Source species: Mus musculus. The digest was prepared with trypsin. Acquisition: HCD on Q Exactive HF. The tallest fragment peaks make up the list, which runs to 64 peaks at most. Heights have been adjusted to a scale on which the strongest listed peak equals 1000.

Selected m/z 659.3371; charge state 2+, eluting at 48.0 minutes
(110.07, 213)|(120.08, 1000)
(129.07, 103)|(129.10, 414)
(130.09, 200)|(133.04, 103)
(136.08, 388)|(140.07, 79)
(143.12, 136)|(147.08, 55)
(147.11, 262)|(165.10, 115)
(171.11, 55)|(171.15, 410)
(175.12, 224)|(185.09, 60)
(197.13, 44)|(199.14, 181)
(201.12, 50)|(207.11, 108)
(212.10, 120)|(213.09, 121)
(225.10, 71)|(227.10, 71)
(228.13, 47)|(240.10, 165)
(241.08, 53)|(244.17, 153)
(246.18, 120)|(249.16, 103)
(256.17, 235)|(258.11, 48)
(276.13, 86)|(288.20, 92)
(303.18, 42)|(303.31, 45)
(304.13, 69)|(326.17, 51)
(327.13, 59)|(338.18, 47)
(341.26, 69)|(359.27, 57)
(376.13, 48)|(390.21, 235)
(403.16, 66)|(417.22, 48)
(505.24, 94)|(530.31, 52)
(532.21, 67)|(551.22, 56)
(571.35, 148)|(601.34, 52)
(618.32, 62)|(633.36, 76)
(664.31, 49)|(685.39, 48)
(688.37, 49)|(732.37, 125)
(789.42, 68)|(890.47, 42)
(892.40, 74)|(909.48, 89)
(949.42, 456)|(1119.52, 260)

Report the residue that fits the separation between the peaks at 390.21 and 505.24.
They sit 115.03 apart, and that matches aspartate (D) (residue mass 115.03).

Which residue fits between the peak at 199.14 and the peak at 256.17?
The gap is 57.03, which matches glycine (G), residue mass 57.02.

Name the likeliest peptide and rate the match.
VVGIGC(cam)NLDSQR (confident, 99%)

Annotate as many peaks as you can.
949.42 (y8+), 171.15 (a2+), 1119.52 (y10+), 390.21 (y3+), 256.17 (b3+), 175.12 (y1+), 199.14 (b2+), 732.37 (y6+), 133.04 (imm(C(cam))), 505.24 (y4+), 892.40 (y7+), 618.32 (y5+), 228.13 (int GIG), 303.18 (y2+)
Further peaks fit a co-eluting peptide: SSFQESC(cam)QISHNPDIVK [z=3] - 147.11 (y1+), 246.18 (y2+), 359.27 (y3+), 571.35 (y5+), 685.39 (y6+), 909.48 (y8+)